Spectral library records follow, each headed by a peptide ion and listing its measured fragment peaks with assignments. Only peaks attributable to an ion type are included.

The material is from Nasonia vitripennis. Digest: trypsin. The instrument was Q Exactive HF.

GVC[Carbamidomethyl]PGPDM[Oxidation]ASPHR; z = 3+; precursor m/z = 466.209
129.102 100% "a2", 133.043 74% "immonium C(cam)"
540.747 49% "y10 2+", 175.119 48% "y1"
409.230 31% "y3", 496.266 18% "y4"
492.225 16% "y9 2+", 567.301 15% "y5"
508.749 14% "y10-CH4SO 2+", 317.127 14% "b3"
463.709 12% "y8 2+", 157.097 11% "b2"
650.336 11% "y6-CH4SO", 110.072 10% "immonium H"
367.161 9% "PGPD internal", 919.440 9% "y9-CH4SO"
714.337 8% "y6", 983.437 5% "y9"
Conf.: secure, 99%

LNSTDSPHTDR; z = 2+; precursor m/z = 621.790
1015.444 100% "y9", 625.307 92% "y5"
228.134 90% "b2", 712.338 85% "y6"
86.097 85% "immonium L/I", 827.365 75% "y7"
928.413 69% "y8", 565.247 41% "y10 2+"
508.224 36% "y9 2+", 175.119 29% "y1"
211.108 29% "b2-NH3", 613.280 28% "parent-NH3 2+"
200.139 25% "a2", 315.167 25% "b3"
202.083 15% "NS internal", 391.194 15% "y3"
464.705 13% "y8 2+", 1129.482 13% "y10"
110.072 11% "immonium H", 612.784 11% "parent-H2O 2+"
499.225 9% "y9-H2O 2+", 290.146 8% "y2"
Conf.: secure, 99%

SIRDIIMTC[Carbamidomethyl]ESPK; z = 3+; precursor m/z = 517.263
585.335 100% "b5", 129.102 73% "y1-H2O"
173.128 72% "a2", 698.418 72% "b6"
721.317 67% "y6", 852.356 47% "y7"
472.251 44% "b4", 147.112 41% "y1"
244.165 33% "y2", 620.269 31% "y5"
201.123 30% "b2", 557.341 22% "a5"
331.200 19% "y3", 670.422 18% "a6"
834.349 16% "y7-H2O", 829.454 15% "b7"
130.086 14% "y1-NH3"
Conf.: secure, 99%

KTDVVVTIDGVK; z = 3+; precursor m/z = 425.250
129.102 100% "y1-H2O", 543.310 71% "b5"
632.362 71% "y6", 444.246 49% "b4"
418.229 36% "y4", 147.113 32% "y1"
731.426 30% "y7", 531.312 30% "y5"
303.201 25% "y3", 130.086 17% "y1-NH3"
526.277 16% "b5-NH3", 525.295 12% "b5-H2O"
316.150 11% "TDV internal", 506.269 10% "b10-NH3 2+"
642.371 9% "b6", 345.175 8% "b3"
Conf.: secure, 99%

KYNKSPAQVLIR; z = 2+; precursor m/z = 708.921
883.535 100% "y8", 796.504 98% "y7"
534.303 34% "b4", 1125.675 34% "y10"
700.405 33% "parent-NH3 2+", 175.119 29% "y1"
1011.627 24% "y9", 389.185 18% "b3-NH3"
406.211 16% "b3", 644.874 12% "y11 2+"
563.340 12% "y10 2+", 136.076 6% "immonium Y"
388.197 5% "b3-H2O"
Conf.: secure, 99%

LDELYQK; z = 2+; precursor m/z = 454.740
86.097 100% "immonium L/I", 129.102 41% "y1-H2O"
136.075 30% "immonium Y", 84.081 24% "immonium K-NH3"
147.112 21% "y1", 201.123 17% "a2"
229.118 15% "b2", 130.086 12% "y1-NH3"
84.045 12% "immonium E-H2O", 258.143 9% "y2-NH3"
358.161 8% "b3", 680.362 8% "y5"
102.055 7% "immonium E", 275.171 7% "y2"
438.234 7% "y3", 101.071 6% "immonium Q"
292.129 6% "YQ internal", 795.385 5% "y6"
551.313 5% "y4", 257.161 4% "y2-H2O"
245.076 4% "DE internal", 215.140 3% "EL-CO internal"
243.133 2% "EL internal", 88.040 2% "immonium D"
405.209 2% "LYQ internal"
Conf.: secure, 99%